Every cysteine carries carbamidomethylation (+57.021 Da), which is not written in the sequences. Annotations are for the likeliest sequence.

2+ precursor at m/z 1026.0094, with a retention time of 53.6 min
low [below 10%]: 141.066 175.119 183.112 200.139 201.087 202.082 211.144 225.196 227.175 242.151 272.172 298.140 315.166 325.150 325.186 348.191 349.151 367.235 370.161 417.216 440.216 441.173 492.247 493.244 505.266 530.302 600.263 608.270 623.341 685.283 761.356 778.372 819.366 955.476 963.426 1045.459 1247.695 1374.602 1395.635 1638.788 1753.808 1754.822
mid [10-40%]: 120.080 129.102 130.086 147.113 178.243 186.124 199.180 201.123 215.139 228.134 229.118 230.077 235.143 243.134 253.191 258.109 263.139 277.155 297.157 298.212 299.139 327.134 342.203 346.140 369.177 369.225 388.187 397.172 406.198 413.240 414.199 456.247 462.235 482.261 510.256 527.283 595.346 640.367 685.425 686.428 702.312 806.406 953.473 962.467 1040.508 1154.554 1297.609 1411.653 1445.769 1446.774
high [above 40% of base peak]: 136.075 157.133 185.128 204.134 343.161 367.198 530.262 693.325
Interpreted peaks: F immonium 120.08 | y_1-H2O 129.10 | y_1-NH3 130.09 | Y immonium 136.08 | y_1 147.11 | a_2 157.13 | b_2 185.13 | y_2-H2O 186.12 | internal LI-CO 199.18 | internal NL-CO 200.14 | internal ID-CO 201.12 | internal NS 202.08 | y_2 204.13 | internal LI 227.18 | internal NL 228.13 | internal ID 229.12 | internal DN 230.08 | internal NE(+14.02) 258.11 | internal LY 277.16 | b_3 298.21 | internal YY-CO 299.14 | internal YY 327.13 | internal LID 342.20 | internal IDN 343.16 | internal SFL 348.19 | internal NSF 349.15 | y_3 367.20 | b_4 413.24 | internal LYY 440.22 | internal LIDN 456.25 | internal NSFL 462.24 | b_5-NH3 510.26 | b_5 527.28 | y_4 530.26 | b_6-NH3 623.34 | b_6 640.37 | y_5 693.33 | y_6 806.41 | y_7 953.47 | y_8 1040.51 | y_9 1154.55 | y_10 1297.61 | y_11 1411.65 | y_13 1638.79 | y_14 1753.81 | y_14 isotope 1754.82
Peptide call: ALIDNLNE(+14.02)NSFLYYYGK
Reliability: fairly high
Modifications: methylation on E8
Monoisotopic mass: 2050.0048 Da
Mass error: -0.2 ppm
Matched intensity: 67%
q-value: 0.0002
Measured neutral mass: 2050.004 Da
Order not shown by the fragments: A1-L2

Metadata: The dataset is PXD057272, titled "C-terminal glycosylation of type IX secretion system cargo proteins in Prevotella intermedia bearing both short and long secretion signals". Species of origin: Prevotella intermedia ATCC 25611 = DSM 20706. Recorded for this sample: strain: ATCC 25611; medium: brain-heart infusion and tryptic soy broth with hemin, vitamin K and cysteine; time: 24 h growth. The peptides result from digestion with trypsin. MS used: Orbitrap Fusion Lumos.